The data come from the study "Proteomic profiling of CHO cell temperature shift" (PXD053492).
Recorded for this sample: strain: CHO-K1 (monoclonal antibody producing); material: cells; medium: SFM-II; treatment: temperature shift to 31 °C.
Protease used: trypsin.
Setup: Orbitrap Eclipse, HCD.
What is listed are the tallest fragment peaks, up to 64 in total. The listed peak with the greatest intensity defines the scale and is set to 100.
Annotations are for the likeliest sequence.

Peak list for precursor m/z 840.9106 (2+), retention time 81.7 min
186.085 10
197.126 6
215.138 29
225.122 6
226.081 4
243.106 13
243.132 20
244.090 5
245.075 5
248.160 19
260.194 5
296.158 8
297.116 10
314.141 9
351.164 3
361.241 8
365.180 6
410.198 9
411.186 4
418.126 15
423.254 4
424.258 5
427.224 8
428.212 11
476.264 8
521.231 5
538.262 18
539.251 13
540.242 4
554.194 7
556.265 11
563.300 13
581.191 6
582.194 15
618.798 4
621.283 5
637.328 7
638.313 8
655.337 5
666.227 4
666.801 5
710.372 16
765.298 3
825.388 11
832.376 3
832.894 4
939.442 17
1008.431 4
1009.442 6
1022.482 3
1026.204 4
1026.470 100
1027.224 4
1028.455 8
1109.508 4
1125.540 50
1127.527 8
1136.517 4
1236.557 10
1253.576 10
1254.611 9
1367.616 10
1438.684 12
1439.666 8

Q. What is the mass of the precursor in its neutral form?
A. Take the m/z, subtract 1.00728, multiply what remains by 2, and you get 1679.807 Da.

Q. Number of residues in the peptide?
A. A total of 15 residues.

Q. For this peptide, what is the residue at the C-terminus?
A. It is lysine (K).

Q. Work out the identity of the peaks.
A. 186.09: AN internal | 215.14: a2 | 225.12: b2-H2O | 243.11: NQ internal | 243.13: b2 | 248.16: y2 | 296.16: b3-H2O | 361.24: y3 | 410.20: b4-H2O | 411.19: b4-NH3 | 428.21: b4 | 476.26: y4 | 538.26: b5-H2O | 539.25: b5-NH3 | 556.27: b5 | 563.30: y5 | 618.80: y11-NH3²⁺ | 637.33: b6-H2O | 638.31: b6-NH3 | 655.34: b6 | 710.37: y6 | 825.39: y7 | 832.38: parent-NH3²⁺ | 939.44: y8 | 1009.44: y9-NH3 | 1026.47: y9 | 1125.54: y10 | 1236.56: y11-NH3 | 1253.58: y11 | 1367.62: y12 | 1438.68: y13

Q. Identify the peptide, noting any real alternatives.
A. ELANQVSNDFSDITK, 0.90

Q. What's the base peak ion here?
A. m/z 1026.470 is identified as y9, representing the last 9 residues (SNDFSDITK), charge 1+.